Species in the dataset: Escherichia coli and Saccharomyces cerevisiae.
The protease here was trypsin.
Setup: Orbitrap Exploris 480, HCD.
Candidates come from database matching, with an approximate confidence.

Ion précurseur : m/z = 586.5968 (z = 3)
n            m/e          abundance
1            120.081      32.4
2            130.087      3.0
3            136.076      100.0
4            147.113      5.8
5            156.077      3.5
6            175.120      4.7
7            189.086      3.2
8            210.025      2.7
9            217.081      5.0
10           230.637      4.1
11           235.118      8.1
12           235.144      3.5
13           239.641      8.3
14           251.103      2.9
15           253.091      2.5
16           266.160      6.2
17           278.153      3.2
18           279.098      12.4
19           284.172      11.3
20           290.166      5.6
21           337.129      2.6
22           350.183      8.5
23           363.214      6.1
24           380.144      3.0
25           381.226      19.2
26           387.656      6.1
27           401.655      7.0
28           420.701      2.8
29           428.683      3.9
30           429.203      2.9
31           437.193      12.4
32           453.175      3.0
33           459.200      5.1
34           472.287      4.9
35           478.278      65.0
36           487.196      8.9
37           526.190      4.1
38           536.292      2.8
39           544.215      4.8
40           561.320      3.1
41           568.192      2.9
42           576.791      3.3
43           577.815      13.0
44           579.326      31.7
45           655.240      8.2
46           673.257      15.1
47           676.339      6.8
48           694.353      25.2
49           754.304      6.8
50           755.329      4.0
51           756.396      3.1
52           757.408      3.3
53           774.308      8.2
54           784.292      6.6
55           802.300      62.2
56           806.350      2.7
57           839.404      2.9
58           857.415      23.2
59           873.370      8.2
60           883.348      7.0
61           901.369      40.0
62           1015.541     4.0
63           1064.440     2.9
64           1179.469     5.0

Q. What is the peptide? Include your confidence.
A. {"FSDHGEEVYDTPPHK": 0.99}

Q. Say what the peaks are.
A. 120.081 is immonium F; 130.087 is y1-NH3; 136.076 is immonium Y; 147.113 is y1; 189.086 is internal DT-CO; 217.081 is internal DT; 235.118 is internal PH; 239.641 is y4^2; 251.103 is internal YD-CO; 253.091 is internal DH; 266.160 is y2-H2O; 279.098 is internal YD; 284.172 is y2; 290.166 is y5^2; 337.129 is b6^2; 363.214 is y3-H2O; 380.144 is internal YDT; 381.226 is y3; 401.655 is b7^2; 420.701 is y7-NH3^2; 453.175 is internal HGEE; 459.200 is a4; 478.278 is y4; 487.196 is b4; 544.215 is b5; 561.320 is y5-H2O; 579.326 is y5; 655.240 is b6-H2O; 673.257 is b6; 676.339 is y6-H2O; 694.353 is y6; 774.308 is a7; 784.292 is b7-H2O; 802.300 is b7; 806.350 is b14^2; 839.404 is y7-H2O; 857.415 is y7; 873.370 is a8; 883.348 is b8-H2O; 901.369 is b8; 1064.440 is b9; 1179.469 is b10

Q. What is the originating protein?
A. Phosphoethanolamine transferase EptC (eptC, P0CB39, Escherichia coli), residues 459 to 473.

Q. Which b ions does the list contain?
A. b4, b5, b6, b7, b8, b9, b10 and b14.

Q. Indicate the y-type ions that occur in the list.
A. y1, y2, y3, y4, y5, y6 and y7.